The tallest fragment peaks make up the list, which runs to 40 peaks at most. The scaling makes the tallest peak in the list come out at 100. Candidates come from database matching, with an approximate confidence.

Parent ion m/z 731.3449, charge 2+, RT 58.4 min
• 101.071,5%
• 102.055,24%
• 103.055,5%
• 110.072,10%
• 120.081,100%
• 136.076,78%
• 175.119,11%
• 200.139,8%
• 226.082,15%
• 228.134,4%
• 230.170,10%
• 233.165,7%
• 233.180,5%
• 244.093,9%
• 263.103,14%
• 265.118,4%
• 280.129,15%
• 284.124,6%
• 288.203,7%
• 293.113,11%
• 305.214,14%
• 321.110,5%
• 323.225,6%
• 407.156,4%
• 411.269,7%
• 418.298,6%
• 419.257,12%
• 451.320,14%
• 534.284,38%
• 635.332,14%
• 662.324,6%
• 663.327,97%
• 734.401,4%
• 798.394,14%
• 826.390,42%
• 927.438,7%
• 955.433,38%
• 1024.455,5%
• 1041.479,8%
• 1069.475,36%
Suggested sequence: [TMTpro]-NDEYENLFN
Probability: 0.99
Other candidates: none
Modifications: a TMTpro tag on the N-terminus
Molecular formula: C58[13C]7H93N13[15N]2O23
Precursor error: +0.6 ppm
Backbone bonds with an ion: 7 of 8
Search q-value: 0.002
From protein: Inorganic pyrophosphatase 2, mitochondrial (PPA2, Q9H2U2)
Specificity: one end was not made by the enzyme
Identified fragments: 280.129 y2; 419.257 b1; 534.284 b2; 663.327 b3; 826.390 b4; 955.433 b5; 1069.475 b6; 263.103 y2-NH3; 635.332 a3; 798.394 a4; 927.438 a5; 1041.479 a6; 200.139 internal NL-CO; 226.082 internal EN-H2O; 228.134 internal NL; 244.093 internal EN; 265.118 internal EY-CO; 293.113 internal EY; 407.156 internal YEN; 102.055 E immonium; 120.081 F immonium; 136.076 Y immonium; 305.214 whole tag

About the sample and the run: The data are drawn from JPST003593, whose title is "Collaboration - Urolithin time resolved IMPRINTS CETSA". The sample originates from Homo sapiens. Recorded for this sample: strain: HEK293; material: cells; fraction: 2. Protein cleavage by trypsin. The mass spectrometer used was Q Exactive, with HCD as the fragmentation method.